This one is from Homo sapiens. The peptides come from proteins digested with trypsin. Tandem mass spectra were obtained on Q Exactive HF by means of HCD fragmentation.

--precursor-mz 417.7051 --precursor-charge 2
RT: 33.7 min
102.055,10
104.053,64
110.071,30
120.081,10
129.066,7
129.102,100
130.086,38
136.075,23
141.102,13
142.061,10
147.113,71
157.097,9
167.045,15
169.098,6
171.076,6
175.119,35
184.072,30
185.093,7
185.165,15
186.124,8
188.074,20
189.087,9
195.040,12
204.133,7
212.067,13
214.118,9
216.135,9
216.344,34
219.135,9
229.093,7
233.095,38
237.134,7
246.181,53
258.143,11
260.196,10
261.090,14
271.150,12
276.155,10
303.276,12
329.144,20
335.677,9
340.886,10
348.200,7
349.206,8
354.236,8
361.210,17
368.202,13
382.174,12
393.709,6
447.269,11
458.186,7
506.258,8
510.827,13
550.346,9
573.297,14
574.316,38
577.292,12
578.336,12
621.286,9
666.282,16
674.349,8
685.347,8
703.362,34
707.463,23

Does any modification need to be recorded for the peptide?
No modification to report.

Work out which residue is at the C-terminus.
Lysine (K).

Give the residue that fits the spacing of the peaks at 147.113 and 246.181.
A residue mass of 99.068, that of valine (V), matches the observed gap of 99.068.

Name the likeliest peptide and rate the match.
MENVDVK (near certain, 98%)

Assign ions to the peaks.
129.102 is y1-H2O, 147.113 is y1, 104.053 is Imm-M, 246.181 is y2, 130.086 is y1-NH3, 233.095 is a2, 574.316 is y5, 703.362 is y6, 329.144 is int NVD, 361.210 is y3, 261.090 is b2, 102.055 is Imm-E, 685.347 is y6-H2O, 458.186 is int ENVD

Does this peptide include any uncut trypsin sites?
No missed cleavages.

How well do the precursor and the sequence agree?
The error is +0.4 ppm, given a calculated m/z of 417.7049.

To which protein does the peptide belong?
Caytaxin (ATCAY, Q86WG3), residues 10 to 16.